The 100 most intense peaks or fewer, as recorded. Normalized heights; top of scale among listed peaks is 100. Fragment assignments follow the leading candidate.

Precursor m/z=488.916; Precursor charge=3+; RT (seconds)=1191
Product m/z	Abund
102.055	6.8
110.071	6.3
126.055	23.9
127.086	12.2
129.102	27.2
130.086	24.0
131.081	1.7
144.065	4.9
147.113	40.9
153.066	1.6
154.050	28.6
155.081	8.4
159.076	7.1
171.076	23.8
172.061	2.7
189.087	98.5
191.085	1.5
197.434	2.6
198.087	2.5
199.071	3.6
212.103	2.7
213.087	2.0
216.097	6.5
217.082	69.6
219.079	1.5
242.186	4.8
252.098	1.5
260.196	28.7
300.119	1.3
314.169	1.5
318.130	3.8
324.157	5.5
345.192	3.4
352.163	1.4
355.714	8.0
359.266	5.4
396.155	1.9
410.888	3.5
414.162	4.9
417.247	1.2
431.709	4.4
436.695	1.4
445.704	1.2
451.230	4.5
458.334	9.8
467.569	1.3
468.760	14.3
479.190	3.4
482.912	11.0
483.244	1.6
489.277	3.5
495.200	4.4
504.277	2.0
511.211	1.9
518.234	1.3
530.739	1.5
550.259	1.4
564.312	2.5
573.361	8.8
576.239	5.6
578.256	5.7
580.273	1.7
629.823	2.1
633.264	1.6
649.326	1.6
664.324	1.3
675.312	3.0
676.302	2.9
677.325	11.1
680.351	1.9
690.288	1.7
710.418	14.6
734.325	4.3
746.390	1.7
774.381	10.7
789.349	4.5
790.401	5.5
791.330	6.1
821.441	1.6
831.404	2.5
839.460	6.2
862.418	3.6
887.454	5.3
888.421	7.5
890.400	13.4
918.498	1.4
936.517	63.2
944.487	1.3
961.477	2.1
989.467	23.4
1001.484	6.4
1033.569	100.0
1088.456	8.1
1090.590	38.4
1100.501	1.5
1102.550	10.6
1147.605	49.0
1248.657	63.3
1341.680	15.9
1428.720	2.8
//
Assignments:
147.113 → y1
260.196 → y2
359.266 → y3
458.334 → y4
573.361 → y5
710.418 → y6
355.714 → y6²⁺
839.460 → y7
936.517 → y8
468.760 → y8²⁺
1033.569 → y9
1090.590 → y10
1147.605 → y11
1248.657 → y12
217.082 → b2
318.130 → b3
129.102 → y1-H2O
130.086 → y1-NH3
242.186 → y2-H2O
918.498 → y8-H2O
680.351 → y13-H2O²⁺
199.071 → b2-H2O
300.119 → b3-H2O
414.162 → b5-H2O
511.211 → b6-H2O
495.200 → b10-H2O²⁺
1088.456 → b11-H2O
189.087 → a2
482.912 → p-H2O³⁺
127.086 → internal GP-CO
131.081 → internal TG-CO
155.081 → internal GP
159.076 → internal TG
198.087 → internal TGG-H2O
212.103 → internal GGP
216.097 → internal TGG
314.169 → internal DVV
324.157 → internal PPE
352.163 → internal HDV
451.230 → internal HDVV
479.190 → internal PEHD
576.239 → internal PPEHD
578.256 → internal PEHDV
675.312 → internal PPEHDV
677.325 → internal PEHDVV
102.055 → imm. E
110.071 → imm. H
483.244 → p-H2O³⁺ 13C
Best candidate: SETGGPPEHDVVLK (prob. 99%)
Mods: none | Molecular formula: C63H101N17O23 | Calculated mass: 1463.7256 Da | Explained intensity: 75% | Cleavages seen: 12 of 13 | Organism: Sordaria macrospora | Precursor neutral mass: 1463.726 Da

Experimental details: The sample derives from Sordaria macrospora. Recorded for this sample: strain: R19027 (wild type); genotype: wild type; genome: PRJNA391581; material: mycelium; time: 7 days; medium: BMM liquid medium; method: trypsin digestion, pH 8. Proteolytic enzyme: trypsin.